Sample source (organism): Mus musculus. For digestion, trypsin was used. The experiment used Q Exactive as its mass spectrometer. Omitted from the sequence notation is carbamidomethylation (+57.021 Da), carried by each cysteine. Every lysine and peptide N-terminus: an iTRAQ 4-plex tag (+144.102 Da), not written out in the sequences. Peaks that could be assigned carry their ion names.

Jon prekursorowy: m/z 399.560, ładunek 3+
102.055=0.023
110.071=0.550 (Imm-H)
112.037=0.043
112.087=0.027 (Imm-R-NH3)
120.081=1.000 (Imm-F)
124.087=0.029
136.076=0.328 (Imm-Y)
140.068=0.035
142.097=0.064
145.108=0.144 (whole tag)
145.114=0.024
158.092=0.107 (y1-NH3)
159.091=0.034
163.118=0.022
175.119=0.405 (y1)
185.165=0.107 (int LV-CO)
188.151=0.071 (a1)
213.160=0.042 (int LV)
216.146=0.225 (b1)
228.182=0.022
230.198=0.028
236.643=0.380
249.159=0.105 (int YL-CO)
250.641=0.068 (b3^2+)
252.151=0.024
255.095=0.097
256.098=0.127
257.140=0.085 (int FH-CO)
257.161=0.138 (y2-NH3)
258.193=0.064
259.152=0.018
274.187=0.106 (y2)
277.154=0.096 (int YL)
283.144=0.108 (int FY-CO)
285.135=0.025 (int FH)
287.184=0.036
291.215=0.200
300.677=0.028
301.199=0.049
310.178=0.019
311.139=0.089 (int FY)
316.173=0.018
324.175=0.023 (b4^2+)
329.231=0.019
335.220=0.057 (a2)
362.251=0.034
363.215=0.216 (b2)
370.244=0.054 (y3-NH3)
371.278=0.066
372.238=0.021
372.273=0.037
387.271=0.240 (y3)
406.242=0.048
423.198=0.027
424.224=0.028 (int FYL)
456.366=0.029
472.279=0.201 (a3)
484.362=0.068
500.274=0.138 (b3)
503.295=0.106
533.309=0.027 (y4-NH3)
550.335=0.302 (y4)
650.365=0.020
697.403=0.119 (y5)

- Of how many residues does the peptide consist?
  8 residues in total.

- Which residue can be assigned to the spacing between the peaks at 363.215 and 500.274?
  Gap of 137.059 observed, consistent with residue mass 137.059 for histidine (H).

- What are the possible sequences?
  AFHFYLVR
Reliability: secure

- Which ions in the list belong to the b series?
  b1, b2, b3 and b4.

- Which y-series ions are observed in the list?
  y1, y2, y3, y4 and y5.